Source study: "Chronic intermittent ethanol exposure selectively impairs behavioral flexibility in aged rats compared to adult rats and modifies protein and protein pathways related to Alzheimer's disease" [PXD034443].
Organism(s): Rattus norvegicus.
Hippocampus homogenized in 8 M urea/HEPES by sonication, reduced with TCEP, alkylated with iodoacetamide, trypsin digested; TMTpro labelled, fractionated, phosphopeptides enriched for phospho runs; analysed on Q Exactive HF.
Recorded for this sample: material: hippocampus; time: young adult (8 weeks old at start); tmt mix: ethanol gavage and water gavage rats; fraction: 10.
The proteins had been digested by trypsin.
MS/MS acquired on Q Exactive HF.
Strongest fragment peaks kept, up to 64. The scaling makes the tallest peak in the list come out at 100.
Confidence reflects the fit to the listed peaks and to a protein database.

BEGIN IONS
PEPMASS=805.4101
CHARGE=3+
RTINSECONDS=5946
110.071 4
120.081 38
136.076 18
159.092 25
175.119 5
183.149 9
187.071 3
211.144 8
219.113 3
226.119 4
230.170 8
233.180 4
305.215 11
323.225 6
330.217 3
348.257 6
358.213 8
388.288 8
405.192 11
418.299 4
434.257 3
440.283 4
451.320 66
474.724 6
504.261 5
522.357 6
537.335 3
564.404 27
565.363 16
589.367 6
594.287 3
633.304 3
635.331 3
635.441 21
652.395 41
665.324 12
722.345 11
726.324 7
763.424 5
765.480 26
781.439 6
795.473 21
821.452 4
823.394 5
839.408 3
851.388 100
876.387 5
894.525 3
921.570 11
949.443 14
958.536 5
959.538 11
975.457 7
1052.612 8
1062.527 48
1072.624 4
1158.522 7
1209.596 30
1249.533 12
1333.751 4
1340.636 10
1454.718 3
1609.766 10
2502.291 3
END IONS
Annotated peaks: 451.320 (y1); 565.363 (y2); 652.395 (y3); 765.480 (y4); 921.570 (y6); 1052.612 (y7); 219.113 (b2); 405.192 (b3); 504.261 (b4); 633.304 (b5); 876.387 (b8); 975.457 (b9); 1249.533 (b11); 120.081 (Imm-F); 159.092 (Imm-W); 305.215 (cleaved tag)
Candidates, best first:
1) FAWVEADGVNC(cam)IMGVLSNK(tmtpro)	0.99
Formula: C101[13C]7H169N25[15N]2O31S2
Calculated mass: 2413.2095 Da
Precursor mass error: -0.4 ppm
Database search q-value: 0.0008
Protein's organism: Rattus norvegicus
Order not shown by the fragments: F1-A2, A6-G8, N10-C11, G14-V15